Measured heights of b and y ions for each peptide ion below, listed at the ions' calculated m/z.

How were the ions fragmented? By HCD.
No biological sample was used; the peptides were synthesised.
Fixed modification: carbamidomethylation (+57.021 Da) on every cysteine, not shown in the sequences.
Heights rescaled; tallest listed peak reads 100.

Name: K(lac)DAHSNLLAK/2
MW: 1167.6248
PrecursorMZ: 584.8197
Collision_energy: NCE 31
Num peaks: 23
147.1128 79 y1
218.1499 100 y2
316.1503 26 b2
331.2340 22 y3
387.1874 17 b3
391.7296 17 y7++
419.7063 21 b7++
427.2481 32 y8++
444.3181 3 y4
476.2484 5 b8++
484.7616 13 y9++
511.7669 3 b9++
524.2463 20 b4
558.3610 10 y5
611.2784 11 b5
645.3930 32 y6
725.3213 27 b6
782.4519 27 y7
838.4053 71 b7
853.4890 23 y8
951.4894 38 b8
968.5160 22 y9
1022.5266 22 b9

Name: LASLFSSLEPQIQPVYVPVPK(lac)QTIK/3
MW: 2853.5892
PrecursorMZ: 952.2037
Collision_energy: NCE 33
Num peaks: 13
147.1128 10 y1
185.1284 14 b2
272.1605 7 b3
393.7396 6 y6++
489.3031 5 y4
491.8002 5 y8++
786.4720 85 y6
948.5037 10 b9
982.5931 100 y8
1081.6616 14 y9
1173.6150 10 b11
1244.7249 17 y10
1440.8461 28 y12

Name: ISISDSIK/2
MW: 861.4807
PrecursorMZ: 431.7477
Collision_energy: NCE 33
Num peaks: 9
147.1128 76 y1
201.1234 76 b2
260.1969 19 y2
314.2074 9 b3
347.2289 29 y3
401.2395 6 b4
462.2558 13 y4
662.3719 43 y6
749.4039 100 y7

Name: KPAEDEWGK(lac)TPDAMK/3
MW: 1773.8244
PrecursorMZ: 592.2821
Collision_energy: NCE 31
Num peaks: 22
147.1128 98 y1
226.1550 5 b2
278.1533 100 y2
331.6625 5 y6++
349.1904 10 y3
426.2347 3 b4
431.7206 8 y7++
460.2313 3 y8++
464.2173 22 y4
541.2617 10 b5
553.2710 7 y9++
561.2701 55 y5
607.7880 2 b10++
656.3144 1 b11++
662.3178 35 y6
670.3043 36 b6
856.3835 12 b7
913.4050 10 b8
919.4553 28 y8
1105.5347 4 y9
1113.5211 1 b9
1214.5688 1 b10

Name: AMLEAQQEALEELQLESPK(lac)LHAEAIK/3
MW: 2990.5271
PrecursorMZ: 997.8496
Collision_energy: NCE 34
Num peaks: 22
147.1128 25 y1
203.0849 100 b2
260.1969 8 y2
316.1689 41 b3
331.2340 16 y3
445.2115 20 b4
460.2766 12 y4
516.2487 10 b5
531.3137 23 y5
539.8164 18 y9++
583.3324 16 y10++
668.3726 39 y6
781.4567 22 y7
972.4455 12 b9
981.5728 16 y8
1078.6255 80 y9
1165.6576 74 y10
1294.7002 55 y11
1407.7842 50 y12
1535.8428 23 y13
1648.9269 12 y14
1777.9695 11 y15

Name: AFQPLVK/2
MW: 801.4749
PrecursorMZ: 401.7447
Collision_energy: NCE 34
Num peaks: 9
147.1128 74 y1
219.1128 24 b2
246.1812 62 y2
347.1714 4 b3
359.2653 16 y3
444.2242 3 b4
456.3181 100 y4
584.3766 8 y5
731.4450 5 y6

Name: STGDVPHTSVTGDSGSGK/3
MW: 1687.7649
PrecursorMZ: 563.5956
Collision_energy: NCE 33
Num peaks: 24
147.1128 10 y1
189.0870 49 b2
204.1343 14 y2
291.1663 11 y3
348.1878 7 y4
361.1354 6 b4
435.2198 40 y5
550.2467 9 y6
566.7651 30 y12++
607.2682 33 y7
615.2914 100 y13++
664.8257 16 y14++
694.3155 4 b7
708.3159 39 y8
722.3392 7 y15++
750.8499 75 y16++
795.3632 8 b8
801.3737 7 y17++
807.3843 15 y9
882.3952 3 b9
894.4163 44 y10
995.4640 62 y11
1132.5229 16 y12
1229.5757 22 y13

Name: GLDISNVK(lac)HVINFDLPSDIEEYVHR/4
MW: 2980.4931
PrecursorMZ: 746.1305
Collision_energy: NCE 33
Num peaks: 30
171.1128 35 b2
175.1190 13 y1
286.1397 53 b3
312.1779 13 y2
352.1797 2 y5++
399.2238 4 b4
411.2463 9 y3
416.7010 1 y6++
473.2431 2 y7++
486.2558 2 b5
518.7747 1 b9++
530.7565 2 y8++
574.2725 2 y9++
574.3096 15 y4
622.7990 64 y10++
679.3409 10 y11++
703.3522 22 y5
736.8544 1 y12++
832.3948 37 y6
945.4789 20 y7
1036.5422 3 b9
1060.5059 16 y8
1135.6106 6 b10
1147.5378 30 y9
1244.5906 100 y10
1248.6947 1 b11
1357.6747 5 y11
1362.7375 1 b12
1472.7015 5 y12
1733.8130 1 y14

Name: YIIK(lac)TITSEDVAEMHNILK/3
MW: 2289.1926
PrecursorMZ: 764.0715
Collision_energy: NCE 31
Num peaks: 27
147.1128 23 y1
187.1441 30 y3++
260.1969 21 y2
277.1547 100 b2
373.2809 3 y3
390.2387 12 b3
478.2551 9 y8++
487.3239 17 y4
590.3548 6 b4
624.3828 17 y5
693.3401 10 y12++
743.8640 36 y13++
755.4233 16 y6
768.3956 5 b13++
800.4060 16 y14++
850.9298 30 y15++
884.4658 29 y7
950.9879 11 y16++
955.5030 55 y8
1007.5299 8 y17++
1121.6089 10 b9
1169.5983 7 y10
1236.6359 1 b10
1385.6730 25 y12
1486.7206 15 y13
1599.8047 5 y14
1700.8524 11 y15

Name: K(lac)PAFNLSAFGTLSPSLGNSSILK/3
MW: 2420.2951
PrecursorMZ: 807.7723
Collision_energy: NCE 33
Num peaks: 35
147.1128 10 y1
187.1441 4 y3++
260.1969 10 y2
298.1761 12 b2
369.2133 8 b3
372.2080 2 b6++
373.2809 3 y3
415.7240 3 b7++
451.2425 3 b8++
460.3130 4 y4
508.2928 26 y10++
516.2817 6 b4
524.7767 5 b9++
547.3450 5 y5
551.8088 6 y11++
553.2875 4 b10++
603.8113 5 b11++
630.3246 11 b5
661.3879 6 y6
703.8694 1 b13++
718.4094 33 y7
743.4086 13 b6
830.4407 9 b7
831.4935 14 y8
901.4778 41 b8
918.5255 24 y9
1015.5782 100 y10
1048.5463 9 b9
1102.6102 52 y11
1105.5676 9 b10
1206.6154 11 b11
1215.6943 7 y12
1316.7421 2 y13
1373.7634 4 y14
1406.7314 2 b13